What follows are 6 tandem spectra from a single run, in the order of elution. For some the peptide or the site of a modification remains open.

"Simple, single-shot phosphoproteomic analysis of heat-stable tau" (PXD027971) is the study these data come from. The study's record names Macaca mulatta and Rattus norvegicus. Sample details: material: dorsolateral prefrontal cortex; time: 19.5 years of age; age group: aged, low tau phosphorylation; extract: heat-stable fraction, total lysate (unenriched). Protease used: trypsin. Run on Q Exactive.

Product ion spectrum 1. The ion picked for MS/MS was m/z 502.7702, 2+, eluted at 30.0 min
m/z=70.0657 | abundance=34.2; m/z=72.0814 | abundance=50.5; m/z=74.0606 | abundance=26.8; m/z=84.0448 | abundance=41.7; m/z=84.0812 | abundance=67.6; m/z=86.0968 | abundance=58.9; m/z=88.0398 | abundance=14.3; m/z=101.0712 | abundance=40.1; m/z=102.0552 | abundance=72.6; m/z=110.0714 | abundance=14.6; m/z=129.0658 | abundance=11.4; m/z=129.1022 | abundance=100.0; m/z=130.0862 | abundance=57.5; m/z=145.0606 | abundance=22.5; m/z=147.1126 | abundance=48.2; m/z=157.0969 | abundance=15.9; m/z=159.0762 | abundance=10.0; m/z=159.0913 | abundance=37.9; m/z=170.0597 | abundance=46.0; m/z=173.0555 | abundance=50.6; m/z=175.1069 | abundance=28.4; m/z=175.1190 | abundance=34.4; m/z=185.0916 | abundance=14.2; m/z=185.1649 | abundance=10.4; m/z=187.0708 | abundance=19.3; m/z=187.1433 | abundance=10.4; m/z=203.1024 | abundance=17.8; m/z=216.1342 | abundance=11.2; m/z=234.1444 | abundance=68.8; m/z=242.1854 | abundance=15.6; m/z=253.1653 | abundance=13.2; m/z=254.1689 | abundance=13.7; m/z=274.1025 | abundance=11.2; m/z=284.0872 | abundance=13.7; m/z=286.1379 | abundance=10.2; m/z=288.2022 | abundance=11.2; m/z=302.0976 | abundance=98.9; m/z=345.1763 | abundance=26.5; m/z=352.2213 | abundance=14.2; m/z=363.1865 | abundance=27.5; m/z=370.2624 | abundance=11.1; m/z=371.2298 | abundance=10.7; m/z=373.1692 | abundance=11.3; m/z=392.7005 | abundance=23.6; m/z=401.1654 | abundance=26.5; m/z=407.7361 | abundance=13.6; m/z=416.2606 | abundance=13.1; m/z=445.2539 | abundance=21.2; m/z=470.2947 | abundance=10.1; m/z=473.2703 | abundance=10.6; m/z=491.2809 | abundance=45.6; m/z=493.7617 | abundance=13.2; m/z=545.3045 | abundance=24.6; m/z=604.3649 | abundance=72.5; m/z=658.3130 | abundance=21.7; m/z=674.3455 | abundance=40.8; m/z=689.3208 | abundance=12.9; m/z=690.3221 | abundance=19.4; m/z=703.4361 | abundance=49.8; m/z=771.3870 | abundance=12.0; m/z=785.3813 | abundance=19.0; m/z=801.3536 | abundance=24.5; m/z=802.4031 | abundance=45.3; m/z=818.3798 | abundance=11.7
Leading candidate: DGEVIKESK
How sure: 0.90
Share of listed intensity explained: 65% | Bonds covered: 8 of 8 | Residues the ladder does not order: none
Annotated peaks:
mz,ion
72.0814,imm V
84.0448,imm E-H2O
84.0812,imm K-NH3
86.0968,imm L/I
88.0398,a1+
102.0552,imm E
129.1022,y1-H2O+
130.0862,y1-NH3+
145.0606,a2+
147.1126,y1+
159.0762,internal-GE-CO
173.0555,b2+
187.0708,internal-GE
216.1342,y2-H2O+
234.1444,y2+
242.1854,internal-IK
274.1025,a3+
284.0872,b3-H2O+
286.1379,internal-GEV
302.0976,b3+
345.1763,y3-H2O+
352.2213,y6++
363.1865,y3+
371.2298,internal-IKE
373.1692,a4+
401.1654,b4+
407.7361,y7-H2O++
445.2539,y8++
470.2947,internal-EVIK
473.2703,y4-H2O+
491.2809,y4+
493.7617,p-H2O++
604.3649,y5+
703.4361,y6+
771.3870,b7+

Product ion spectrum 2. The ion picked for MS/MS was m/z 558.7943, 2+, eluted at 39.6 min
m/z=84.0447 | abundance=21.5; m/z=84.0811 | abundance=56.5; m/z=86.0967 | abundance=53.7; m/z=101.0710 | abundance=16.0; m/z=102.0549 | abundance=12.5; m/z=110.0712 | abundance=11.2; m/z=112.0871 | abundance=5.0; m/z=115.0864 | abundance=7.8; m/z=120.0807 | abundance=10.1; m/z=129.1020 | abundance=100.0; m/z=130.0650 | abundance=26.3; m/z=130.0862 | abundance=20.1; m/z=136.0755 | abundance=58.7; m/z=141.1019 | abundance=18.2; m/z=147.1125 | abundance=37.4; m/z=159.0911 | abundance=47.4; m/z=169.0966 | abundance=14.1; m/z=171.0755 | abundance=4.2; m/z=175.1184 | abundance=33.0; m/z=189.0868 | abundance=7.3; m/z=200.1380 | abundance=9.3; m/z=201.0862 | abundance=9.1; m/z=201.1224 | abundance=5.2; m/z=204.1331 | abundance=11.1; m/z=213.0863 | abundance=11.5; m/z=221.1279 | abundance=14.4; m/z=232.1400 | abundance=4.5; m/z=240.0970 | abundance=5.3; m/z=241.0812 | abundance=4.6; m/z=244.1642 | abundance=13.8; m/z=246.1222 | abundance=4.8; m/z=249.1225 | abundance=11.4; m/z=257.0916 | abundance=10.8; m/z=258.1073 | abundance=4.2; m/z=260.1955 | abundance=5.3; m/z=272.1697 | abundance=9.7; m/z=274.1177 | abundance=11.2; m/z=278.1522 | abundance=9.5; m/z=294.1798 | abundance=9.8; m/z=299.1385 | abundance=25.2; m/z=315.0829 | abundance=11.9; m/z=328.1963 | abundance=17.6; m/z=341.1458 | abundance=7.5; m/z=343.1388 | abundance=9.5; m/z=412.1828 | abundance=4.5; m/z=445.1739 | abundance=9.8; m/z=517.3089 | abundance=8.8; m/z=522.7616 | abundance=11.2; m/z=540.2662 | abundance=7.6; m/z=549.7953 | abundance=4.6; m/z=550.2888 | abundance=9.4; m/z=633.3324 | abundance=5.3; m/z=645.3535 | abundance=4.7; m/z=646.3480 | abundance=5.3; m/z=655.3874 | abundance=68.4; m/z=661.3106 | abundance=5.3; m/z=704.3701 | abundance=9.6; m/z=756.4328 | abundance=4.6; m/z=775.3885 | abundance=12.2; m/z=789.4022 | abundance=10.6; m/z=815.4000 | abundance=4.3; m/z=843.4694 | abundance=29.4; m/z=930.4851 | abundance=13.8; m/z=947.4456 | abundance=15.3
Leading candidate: WSSTPASKPR
How sure: 0.99
Share of listed intensity explained: 28% | Bonds covered: 5 of 9 | Residues the ladder does not order: W1-S2, P5-K8
Annotated peaks:
mz,ion
84.0811,imm K-NH3
112.0871,imm R-NH3
159.0911,imm W
175.1184,y1+
246.1222,a2+
272.1697,y2+
274.1177,b2+
328.1963,y6++
343.1388,b3-H2O+
655.3874,y6+
756.4328,y7+
843.4694,y8+

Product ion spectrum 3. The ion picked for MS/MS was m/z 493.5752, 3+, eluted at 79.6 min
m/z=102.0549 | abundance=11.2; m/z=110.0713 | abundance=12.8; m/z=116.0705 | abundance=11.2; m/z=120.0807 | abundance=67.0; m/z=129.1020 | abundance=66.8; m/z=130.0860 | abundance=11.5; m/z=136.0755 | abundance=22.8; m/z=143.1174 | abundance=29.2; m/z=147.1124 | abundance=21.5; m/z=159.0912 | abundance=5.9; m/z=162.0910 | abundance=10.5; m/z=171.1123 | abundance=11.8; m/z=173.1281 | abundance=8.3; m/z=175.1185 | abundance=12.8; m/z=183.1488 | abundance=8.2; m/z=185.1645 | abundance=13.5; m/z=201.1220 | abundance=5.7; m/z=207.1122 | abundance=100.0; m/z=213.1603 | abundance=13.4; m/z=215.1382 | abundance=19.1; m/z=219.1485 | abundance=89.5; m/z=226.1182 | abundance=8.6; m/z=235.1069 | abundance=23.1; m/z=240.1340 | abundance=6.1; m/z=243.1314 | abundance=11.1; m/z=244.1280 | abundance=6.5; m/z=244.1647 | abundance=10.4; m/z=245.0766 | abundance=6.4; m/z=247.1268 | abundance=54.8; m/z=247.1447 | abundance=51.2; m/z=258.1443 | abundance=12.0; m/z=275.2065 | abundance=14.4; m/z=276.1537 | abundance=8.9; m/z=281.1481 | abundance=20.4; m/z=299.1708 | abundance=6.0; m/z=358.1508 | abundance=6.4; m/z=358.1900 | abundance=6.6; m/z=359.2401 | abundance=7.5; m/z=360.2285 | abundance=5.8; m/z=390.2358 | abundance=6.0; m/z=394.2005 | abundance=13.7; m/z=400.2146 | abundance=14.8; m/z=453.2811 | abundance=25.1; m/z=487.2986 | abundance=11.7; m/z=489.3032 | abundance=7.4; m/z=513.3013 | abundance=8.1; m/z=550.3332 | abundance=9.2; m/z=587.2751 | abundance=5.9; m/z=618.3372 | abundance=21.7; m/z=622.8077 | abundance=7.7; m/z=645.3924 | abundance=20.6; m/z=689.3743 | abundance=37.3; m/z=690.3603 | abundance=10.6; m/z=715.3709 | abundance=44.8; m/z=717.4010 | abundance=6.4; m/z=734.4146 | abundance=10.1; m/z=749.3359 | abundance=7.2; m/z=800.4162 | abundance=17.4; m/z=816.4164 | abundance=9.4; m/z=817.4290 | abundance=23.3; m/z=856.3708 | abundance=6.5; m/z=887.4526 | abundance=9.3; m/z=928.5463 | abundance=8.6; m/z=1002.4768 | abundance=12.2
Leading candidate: SFLEDATPARDEK
How sure: 0.99
Share of listed intensity explained: 35% | Bonds covered: 7 of 12 | Residues the ladder does not order: S1-F2, L3-E4, P8-D11
Annotated peaks:
mz,ion
102.0549,imm E
120.0807,imm F
129.1020,y1-H2O+
130.0860,y1-NH3+
147.1124,y1+
207.1122,a2+
235.1069,b2+
258.1443,y2-H2O+
276.1537,y2+
358.1900,y6++
622.8077,y11++
715.3709,y6+
816.4164,y7+
887.4526,y8+
1002.4768,y9+
Probably co-isolated: GLQAMQLAR (2+, m/z 494.27): b2+ 171.1123, y1+ 175.1185, b3+ 299.1708, y3+ 359.2401, y4+ 487.2986, y5+ 618.3372, y6+ 689.3743, y7+ 817.4290

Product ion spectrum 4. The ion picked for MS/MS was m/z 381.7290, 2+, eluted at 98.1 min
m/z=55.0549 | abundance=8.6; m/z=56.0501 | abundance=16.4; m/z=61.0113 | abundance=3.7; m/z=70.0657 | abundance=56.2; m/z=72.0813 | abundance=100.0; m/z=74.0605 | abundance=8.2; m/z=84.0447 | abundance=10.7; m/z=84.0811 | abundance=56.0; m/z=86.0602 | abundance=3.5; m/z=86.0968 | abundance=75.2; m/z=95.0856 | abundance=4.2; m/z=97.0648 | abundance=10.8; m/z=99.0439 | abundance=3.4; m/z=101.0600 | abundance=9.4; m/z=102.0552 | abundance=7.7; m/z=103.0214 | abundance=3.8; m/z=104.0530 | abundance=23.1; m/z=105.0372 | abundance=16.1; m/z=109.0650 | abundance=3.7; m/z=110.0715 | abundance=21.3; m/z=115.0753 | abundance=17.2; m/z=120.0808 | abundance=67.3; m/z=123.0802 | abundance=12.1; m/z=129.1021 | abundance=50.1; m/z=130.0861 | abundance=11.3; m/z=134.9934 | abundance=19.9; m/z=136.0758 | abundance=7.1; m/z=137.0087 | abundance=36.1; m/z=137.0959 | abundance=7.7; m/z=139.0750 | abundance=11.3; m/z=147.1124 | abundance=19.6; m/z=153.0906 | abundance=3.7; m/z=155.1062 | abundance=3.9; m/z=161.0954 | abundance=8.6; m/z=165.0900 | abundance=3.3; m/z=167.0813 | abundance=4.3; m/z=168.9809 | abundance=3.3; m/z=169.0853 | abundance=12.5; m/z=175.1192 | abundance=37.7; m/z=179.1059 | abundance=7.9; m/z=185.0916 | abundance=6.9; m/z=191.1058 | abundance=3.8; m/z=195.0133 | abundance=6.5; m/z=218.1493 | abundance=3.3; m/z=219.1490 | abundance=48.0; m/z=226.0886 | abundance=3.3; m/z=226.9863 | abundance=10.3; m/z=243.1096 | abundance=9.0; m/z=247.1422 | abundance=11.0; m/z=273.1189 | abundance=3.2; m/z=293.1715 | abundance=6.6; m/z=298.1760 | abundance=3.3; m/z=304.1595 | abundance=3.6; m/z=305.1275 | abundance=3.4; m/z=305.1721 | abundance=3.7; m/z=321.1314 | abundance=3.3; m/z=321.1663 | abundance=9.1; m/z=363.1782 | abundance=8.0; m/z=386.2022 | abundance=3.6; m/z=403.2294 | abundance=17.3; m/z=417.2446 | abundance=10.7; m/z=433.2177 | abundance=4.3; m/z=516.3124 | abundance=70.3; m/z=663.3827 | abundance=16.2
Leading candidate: FVLGQAK
How sure: 0.45
Also possible: FVIGQAK, probability 0.45
Annotated peaks under the best match:
mz,ion
72.0813,imm V
84.0447,imm Q-NH3
84.0811,imm K-NH3
86.0968,imm L/I
120.0808,imm F
129.1021,y1-H2O+
130.0861,y1-NH3+
147.1124,y1+
218.1493,y2+
219.1490,a2+
247.1422,b2+
386.2022,y4-NH3+
403.2294,y4+
417.2446,b4+
516.3124,y5+

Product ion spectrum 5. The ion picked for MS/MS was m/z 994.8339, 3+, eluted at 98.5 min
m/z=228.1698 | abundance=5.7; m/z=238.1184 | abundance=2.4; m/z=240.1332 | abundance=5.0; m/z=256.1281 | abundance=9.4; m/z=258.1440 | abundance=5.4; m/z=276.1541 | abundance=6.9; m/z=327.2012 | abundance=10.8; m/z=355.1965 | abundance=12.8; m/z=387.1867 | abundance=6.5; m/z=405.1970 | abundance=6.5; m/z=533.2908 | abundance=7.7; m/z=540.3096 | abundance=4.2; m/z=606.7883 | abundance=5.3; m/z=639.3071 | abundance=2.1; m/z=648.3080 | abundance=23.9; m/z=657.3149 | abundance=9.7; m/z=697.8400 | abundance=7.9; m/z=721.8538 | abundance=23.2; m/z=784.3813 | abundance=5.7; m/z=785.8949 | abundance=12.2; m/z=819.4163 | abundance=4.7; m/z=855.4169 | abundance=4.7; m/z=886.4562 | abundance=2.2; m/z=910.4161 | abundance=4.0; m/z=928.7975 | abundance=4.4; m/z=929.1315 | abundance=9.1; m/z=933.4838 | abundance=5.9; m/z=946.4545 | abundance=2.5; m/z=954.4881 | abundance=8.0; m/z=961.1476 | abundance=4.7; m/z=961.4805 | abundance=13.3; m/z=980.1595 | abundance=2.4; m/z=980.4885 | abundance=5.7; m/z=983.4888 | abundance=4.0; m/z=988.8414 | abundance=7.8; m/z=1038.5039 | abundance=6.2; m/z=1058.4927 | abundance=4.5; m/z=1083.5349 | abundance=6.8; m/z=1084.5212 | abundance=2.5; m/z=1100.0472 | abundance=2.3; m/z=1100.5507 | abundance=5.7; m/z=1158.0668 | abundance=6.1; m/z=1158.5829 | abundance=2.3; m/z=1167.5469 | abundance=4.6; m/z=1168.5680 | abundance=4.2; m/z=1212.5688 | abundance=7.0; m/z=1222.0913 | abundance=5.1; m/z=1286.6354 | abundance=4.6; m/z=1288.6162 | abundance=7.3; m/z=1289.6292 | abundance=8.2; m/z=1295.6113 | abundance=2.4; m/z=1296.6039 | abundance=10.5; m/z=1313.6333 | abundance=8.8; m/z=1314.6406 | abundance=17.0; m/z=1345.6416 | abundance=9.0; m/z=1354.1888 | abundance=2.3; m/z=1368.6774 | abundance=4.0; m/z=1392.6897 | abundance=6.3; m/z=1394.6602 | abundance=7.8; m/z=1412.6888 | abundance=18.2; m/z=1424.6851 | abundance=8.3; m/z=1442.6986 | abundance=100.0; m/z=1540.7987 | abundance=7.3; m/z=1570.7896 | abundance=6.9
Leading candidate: TPGVGKEDAVEETVKPGPEEGTLEKEEK
How sure: 0.99
Share of listed intensity explained: 86% | Bonds covered: 19 of 27 | Residues the ladder does not order: G5-K6, E7-D8, P18-E20, G21-E24, E27-K28
Annotated peaks:
mz,ion
228.1698,internal-VK
238.1184,b3-H2O+
256.1281,b3+
258.1440,y2-H2O+
276.1541,y2+
327.2012,a4+
355.1965,b4+
387.1867,y3-H2O+
405.1970,y3+
533.2908,y4+
540.3096,b6+
606.7883,b12++
648.3080,b13-H2O++
657.3149,b13++
697.8400,b14-H2O++
721.8538,y13++
784.3813,b8+
785.8949,y14++
819.4163,b16++
855.4169,b9+
928.7975,y26+++
929.1315,y26+++ isotope
933.4838,y8+
954.4881,b10+
961.1476,y27+++
961.4805,y27+++ isotope
1083.5349,b11+
1100.0472,y20++
1100.5507,y20++ isotope
1212.5688,b12+
1222.0913,y22++
1288.6162,y11+
1289.6292,b25++
1295.6113,b13-H2O+
1296.6039,b13-NH3+
1313.6333,b13+
1314.6406,y24++
1345.6416,y12+
1392.6897,y26++
1394.6602,b14-H2O+
1412.6888,b14+
1424.6851,y13-H2O+
1442.6986,y13+
1540.7987,b15+
1570.7896,y14+

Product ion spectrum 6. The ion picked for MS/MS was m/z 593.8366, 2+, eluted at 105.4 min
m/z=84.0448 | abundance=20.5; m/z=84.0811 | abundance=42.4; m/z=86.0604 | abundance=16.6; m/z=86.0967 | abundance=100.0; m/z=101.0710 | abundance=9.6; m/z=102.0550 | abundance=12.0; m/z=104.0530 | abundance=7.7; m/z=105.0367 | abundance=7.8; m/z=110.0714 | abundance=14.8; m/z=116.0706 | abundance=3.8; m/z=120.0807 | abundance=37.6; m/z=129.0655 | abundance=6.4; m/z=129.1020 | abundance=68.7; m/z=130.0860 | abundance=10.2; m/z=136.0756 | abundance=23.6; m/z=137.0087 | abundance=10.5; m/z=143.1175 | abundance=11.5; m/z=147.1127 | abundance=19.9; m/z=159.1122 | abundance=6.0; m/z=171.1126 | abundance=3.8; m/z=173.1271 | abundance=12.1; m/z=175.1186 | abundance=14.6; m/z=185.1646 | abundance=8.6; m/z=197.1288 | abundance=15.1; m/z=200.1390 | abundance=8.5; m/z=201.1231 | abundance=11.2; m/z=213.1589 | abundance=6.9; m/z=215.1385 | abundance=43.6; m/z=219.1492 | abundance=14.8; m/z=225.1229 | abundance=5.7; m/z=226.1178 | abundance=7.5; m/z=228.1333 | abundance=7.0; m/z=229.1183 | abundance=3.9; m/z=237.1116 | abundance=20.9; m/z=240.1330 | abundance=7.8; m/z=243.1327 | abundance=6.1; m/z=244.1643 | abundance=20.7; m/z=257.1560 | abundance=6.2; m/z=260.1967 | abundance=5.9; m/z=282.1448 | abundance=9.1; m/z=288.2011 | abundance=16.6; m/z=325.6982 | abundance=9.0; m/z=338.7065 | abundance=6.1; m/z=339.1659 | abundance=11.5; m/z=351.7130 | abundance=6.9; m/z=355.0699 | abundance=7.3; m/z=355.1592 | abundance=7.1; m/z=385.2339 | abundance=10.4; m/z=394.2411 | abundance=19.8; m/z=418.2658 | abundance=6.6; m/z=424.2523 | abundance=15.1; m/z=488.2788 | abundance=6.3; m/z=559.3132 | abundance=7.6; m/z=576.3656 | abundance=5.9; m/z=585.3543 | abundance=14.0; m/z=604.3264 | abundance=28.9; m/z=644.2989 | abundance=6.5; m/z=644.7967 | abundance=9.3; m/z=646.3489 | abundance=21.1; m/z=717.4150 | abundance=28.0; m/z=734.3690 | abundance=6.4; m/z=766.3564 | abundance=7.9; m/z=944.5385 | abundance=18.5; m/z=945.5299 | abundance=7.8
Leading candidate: EIGGILGEGTLK
How sure: 0.99
Share of listed intensity explained: 47% | Bonds covered: 6 of 11 | Residues the ladder does not order: E1-I2, G3-I5, G7-E8, G9-T10
Annotated peaks:
mz,ion
84.0448,imm E-H2O
84.0811,imm K-NH3
86.0967,imm L/I
102.0550,a1+
129.1020,y1-H2O+
130.0860,y1-NH3+
147.1127,y1+
215.1385,a2+
225.1229,b2-H2O+
228.1333,internal-IGG
243.1327,b2+
260.1967,y2+
282.1448,b3-H2O+
339.1659,b4-H2O+
418.2658,y4+
604.3264,y6+
717.4150,y7+
944.5385,y10+